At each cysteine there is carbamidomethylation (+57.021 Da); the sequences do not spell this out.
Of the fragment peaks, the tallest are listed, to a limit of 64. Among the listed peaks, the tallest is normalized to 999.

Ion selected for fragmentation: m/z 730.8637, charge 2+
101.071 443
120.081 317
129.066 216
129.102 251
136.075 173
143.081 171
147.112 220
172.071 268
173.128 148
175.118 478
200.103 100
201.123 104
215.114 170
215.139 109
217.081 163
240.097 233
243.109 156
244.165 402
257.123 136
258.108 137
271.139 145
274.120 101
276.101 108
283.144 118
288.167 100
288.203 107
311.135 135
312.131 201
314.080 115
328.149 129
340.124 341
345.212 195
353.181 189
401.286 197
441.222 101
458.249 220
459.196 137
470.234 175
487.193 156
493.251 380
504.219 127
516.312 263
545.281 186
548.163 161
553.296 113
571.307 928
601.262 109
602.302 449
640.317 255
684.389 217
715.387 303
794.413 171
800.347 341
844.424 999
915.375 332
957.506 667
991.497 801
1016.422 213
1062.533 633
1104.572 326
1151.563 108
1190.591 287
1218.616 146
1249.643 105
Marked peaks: y7 at 844.424 | y5 at 571.307 | y8 at 957.506 | y2 at 244.165 | b5-NH3 at 340.124 | y9 at 1104.572 | immonium F at 120.081 | b3 at 172.071 | y1-H2O at 129.102 | y1 at 147.112 | y6 at 684.389 | y3 at 345.212 | a4 at 215.114 | b6-NH3 at 487.193 | b4 at 243.109 | y10 at 1218.616 | int(PET) at 328.149 | b6 at 504.219 | y5-H2O at 553.296
First choice: GGGANFLCLPETPK - 0.99
PTMs: only the fixed ones | Formula: C64H101N17O20S | Theoretical neutral mass: 1459.7129 Da | Bond coverage: 10 of 13 | From protein: Short-chain collagen C4-like (LOC116304598, A0A6P8ISP9) | Protein positions: 129-142

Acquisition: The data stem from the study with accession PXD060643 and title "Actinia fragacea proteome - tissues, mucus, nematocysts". The sample is from Actinia fragacea. Sample details: material: nematocysts; extract: SDT buffer protein extract, trypsin digest. The proteins underwent trypsin digestion. MS used: Q Exactive HF.